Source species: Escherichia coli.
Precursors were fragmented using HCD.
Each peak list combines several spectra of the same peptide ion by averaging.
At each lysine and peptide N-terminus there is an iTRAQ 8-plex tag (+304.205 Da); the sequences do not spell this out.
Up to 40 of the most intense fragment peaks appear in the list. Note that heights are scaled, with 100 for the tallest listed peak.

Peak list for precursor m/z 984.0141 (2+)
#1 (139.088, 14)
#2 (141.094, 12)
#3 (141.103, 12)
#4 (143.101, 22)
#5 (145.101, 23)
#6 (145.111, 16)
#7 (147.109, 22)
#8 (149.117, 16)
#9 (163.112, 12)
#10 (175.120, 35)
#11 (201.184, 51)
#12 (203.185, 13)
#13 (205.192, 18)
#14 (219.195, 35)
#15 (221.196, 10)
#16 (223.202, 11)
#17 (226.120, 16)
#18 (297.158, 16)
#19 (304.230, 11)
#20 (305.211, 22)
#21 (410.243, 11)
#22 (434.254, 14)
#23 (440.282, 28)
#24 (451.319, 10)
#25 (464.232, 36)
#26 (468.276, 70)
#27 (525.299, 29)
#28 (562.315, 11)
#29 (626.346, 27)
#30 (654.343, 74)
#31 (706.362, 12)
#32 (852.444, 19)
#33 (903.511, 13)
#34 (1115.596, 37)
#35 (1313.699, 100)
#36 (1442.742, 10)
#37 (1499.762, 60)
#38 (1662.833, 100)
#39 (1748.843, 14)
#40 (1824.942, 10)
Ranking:
1. YGEPTPQALLESAMR [very high]
Formula: C79[13C]7H139N22[15N]O27S
Matched intensity: 56%
Bonds covered: 7 of 14
Source protein: 4-hydroxy-3-methylbut-2-en-1-yl diphosphate synthase (flavodoxin) (ispG, P62620)
Position in protein: 149-163
Protein's organism: Escherichia coli
Residues whose order the peaks leave open: P4-T5, P6-L9, L10-E11, S12-M14
Peak labels:
#1 (139.088, 14) none
#2 (141.094, 12) none
#3 (141.103, 12) none
#4 (143.101, 22) none
#5 (145.101, 23) none
#6 (145.111, 16) none
#7 (147.109, 22) none
#8 (149.117, 16) none
#9 (163.112, 12) none
#10 (175.120, 35) y1+
#11 (201.184, 51) none
#12 (203.185, 13) none
#13 (205.192, 18) none
#14 (219.195, 35) none
#15 (221.196, 10) none
#16 (223.202, 11) none
#17 (226.120, 16) internal PQ
#18 (297.158, 16) internal PQA
#19 (304.230, 11) none
#20 (305.211, 22) intact tag
#21 (410.243, 11) internal PQAL
#22 (434.254, 14) none
#23 (440.282, 28) a1+
#24 (451.319, 10) none
#25 (464.232, 36) y4+
#26 (468.276, 70) b1+
#27 (525.299, 29) b2+
#28 (562.315, 11) none
#29 (626.346, 27) a3+
#30 (654.343, 74) b3+
#31 (706.362, 12) y6+
#32 (852.444, 19) b5+
#33 (903.511, 13) none
#34 (1115.596, 37) y10+
#35 (1313.699, 100) y12+
#36 (1442.742, 10) y13+
#37 (1499.762, 60) y14+
#38 (1662.833, 100) none
#39 (1748.843, 14) none
#40 (1824.942, 10) none